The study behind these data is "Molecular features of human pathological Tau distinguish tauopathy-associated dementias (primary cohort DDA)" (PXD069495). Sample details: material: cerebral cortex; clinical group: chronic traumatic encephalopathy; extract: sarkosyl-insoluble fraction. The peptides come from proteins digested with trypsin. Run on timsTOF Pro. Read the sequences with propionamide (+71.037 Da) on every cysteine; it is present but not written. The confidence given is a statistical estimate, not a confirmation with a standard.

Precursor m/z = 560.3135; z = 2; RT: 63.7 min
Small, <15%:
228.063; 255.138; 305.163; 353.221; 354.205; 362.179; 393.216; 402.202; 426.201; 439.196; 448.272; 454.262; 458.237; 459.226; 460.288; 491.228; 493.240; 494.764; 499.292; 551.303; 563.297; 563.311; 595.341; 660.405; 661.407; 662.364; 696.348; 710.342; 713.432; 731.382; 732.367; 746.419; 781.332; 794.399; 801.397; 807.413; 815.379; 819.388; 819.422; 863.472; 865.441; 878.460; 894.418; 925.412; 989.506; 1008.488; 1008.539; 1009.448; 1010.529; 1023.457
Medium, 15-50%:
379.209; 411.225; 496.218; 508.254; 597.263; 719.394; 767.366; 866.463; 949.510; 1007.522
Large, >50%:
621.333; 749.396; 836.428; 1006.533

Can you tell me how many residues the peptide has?
10 amino acid residues.

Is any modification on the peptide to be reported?
Modifications to report: none.

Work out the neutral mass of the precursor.
The expression (m/z − 1.00728) × 2 evaluates to 1118.612 Da.

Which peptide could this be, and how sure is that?
- IGLSQLEGFR [99%]

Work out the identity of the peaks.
{"y7": 836.428, "y9": 1006.533, "y5": 621.333, "y6": 749.396, "y4": 508.254, "y8": 949.510, "y3": 379.209, "y6-NH3": 732.367, "b5": 499.292, "y6-H2O": 731.382, "y9-NH3": 989.506, "y9-H2O(2+)": 494.764, "prec-H2O(2+)": 551.303, "b4-H2O": 353.221, "y3-NH3": 362.179, "b6-NH3": 595.341, "y2-NH3": 305.163, "y4-NH3": 491.228}

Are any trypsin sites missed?
None.